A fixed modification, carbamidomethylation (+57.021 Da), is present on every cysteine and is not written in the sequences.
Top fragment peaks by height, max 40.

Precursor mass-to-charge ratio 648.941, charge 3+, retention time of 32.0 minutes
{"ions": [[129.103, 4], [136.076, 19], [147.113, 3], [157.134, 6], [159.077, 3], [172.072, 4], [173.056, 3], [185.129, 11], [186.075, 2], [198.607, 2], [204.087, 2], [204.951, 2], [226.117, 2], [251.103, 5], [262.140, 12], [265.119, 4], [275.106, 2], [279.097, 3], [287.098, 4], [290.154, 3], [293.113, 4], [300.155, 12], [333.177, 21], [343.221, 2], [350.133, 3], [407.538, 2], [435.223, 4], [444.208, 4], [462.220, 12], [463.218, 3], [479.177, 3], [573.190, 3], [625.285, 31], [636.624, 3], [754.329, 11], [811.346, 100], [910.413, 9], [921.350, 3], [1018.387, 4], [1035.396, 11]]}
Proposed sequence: LADYNGDDGNVGEYEADK (prob. 99%)
Modified residues: none
Neutral mass: 1943.801 Da
Residues whose order the peaks leave open: L1-A2, N5-G9
Marked peaks: 811.346 = y7, 625.285 = y5, 333.177 = y3, 136.076 = Imm-Y, 300.155 = b3, 262.140 = y2, 462.220 = y4, 754.329 = y6, 185.129 = b2, 1035.396 = b10, 910.413 = y8, 157.134 = a2, 251.103 = internal DY-CO, 172.072 = internal NG, 444.208 = y4-H2O, 435.223 = a4, 293.113 = internal EY, 129.103 = y1-H2O, 1018.387 = b10-NH3, 265.119 = internal EY-CO, 287.098 = internal NGD, 479.177 = internal GEYE, 350.133 = internal ADY, 921.350 = b9, 147.113 = y1, 463.218 = b4, 279.097 = internal DY, 173.056 = internal GD

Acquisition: Organism: Homo sapiens. The protein sample was treated with trypsin for digestion. How were the ions fragmented? By HCD.